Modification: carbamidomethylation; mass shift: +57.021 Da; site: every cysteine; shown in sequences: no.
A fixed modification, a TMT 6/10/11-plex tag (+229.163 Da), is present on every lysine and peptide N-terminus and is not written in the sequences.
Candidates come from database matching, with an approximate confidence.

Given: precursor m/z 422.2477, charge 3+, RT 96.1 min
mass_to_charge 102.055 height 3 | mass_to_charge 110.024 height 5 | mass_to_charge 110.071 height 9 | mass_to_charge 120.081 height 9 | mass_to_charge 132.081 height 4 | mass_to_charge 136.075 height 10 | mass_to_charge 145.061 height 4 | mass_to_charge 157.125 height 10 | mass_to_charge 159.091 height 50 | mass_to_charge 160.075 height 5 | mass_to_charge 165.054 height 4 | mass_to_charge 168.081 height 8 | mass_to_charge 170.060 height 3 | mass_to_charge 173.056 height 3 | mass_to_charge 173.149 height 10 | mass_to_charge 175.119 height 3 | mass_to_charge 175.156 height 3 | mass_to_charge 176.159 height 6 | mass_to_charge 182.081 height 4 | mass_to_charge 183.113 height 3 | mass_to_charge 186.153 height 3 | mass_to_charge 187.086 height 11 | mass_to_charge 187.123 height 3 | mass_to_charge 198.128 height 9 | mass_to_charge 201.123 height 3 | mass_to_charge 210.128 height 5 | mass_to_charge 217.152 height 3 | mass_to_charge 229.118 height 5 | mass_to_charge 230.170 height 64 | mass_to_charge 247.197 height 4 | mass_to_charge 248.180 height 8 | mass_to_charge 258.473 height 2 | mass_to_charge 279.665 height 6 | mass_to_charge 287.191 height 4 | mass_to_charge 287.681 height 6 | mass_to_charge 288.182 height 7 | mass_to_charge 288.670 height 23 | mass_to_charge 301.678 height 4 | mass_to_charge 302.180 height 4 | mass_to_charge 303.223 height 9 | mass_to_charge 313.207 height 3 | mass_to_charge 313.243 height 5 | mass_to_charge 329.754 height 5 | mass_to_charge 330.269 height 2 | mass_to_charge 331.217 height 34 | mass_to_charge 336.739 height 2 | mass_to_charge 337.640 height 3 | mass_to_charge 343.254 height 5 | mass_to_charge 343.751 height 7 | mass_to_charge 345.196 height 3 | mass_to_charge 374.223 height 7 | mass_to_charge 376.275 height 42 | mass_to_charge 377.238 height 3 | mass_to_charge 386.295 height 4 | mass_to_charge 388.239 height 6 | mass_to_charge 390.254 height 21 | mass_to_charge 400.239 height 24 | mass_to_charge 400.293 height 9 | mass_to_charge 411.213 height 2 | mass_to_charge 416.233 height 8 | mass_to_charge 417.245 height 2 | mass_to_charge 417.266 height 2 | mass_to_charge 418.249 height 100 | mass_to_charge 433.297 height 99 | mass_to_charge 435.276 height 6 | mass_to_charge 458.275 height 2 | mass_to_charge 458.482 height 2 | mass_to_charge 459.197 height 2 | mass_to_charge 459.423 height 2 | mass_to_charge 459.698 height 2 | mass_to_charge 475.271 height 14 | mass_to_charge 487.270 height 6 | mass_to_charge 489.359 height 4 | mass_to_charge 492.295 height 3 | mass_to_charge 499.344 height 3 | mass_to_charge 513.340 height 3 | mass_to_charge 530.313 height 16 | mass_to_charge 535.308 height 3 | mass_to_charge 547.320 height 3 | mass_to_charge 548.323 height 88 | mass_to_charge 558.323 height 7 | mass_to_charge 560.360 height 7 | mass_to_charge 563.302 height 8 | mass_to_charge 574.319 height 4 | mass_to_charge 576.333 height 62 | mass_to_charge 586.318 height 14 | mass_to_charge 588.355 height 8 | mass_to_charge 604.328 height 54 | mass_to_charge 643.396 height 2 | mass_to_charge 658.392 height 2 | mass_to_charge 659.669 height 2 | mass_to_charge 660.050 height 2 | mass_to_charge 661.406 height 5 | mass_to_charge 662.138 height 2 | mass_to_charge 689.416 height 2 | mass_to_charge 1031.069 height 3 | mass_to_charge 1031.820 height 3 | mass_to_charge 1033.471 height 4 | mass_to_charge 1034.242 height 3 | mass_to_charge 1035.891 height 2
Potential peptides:
#1 TSWLDGK | 98%
Monoisotopic mass: 1263.7229 Da
Assignments: 418.25 (b2), 433.30 (y2), 548.32 (y3), 230.17 (whole tag), 576.33 (a3), 604.33 (b3), 159.09 (Imm-W), 376.28 (y1), 331.22 (b1), 400.24 (b2-H2O), 390.25 (a2), 530.31 (y3-H2O), 586.32 (b3-H2O), 303.22 (a1), 229.12 (LD internal), 661.41 (y4), 145.06 (DG-CO internal), 217.15 (y2++), 201.12 (LD-CO internal), 173.06 (DG internal), 643.40 (y4-H2O)

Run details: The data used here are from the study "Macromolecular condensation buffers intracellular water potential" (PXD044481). The specimen is from Mus musculus. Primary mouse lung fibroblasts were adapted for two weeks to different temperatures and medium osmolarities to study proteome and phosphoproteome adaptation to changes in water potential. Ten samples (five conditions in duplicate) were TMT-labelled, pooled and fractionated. Sample details: material: primary lung fibroblasts; tmt channels: control, hypoosmotic, hyperosmotic, low temperature, high temperature (duplicates) mixed in one run. Digestion of the proteins employed trypsin. Spectra from Q Exactive, fragmentation method HCD.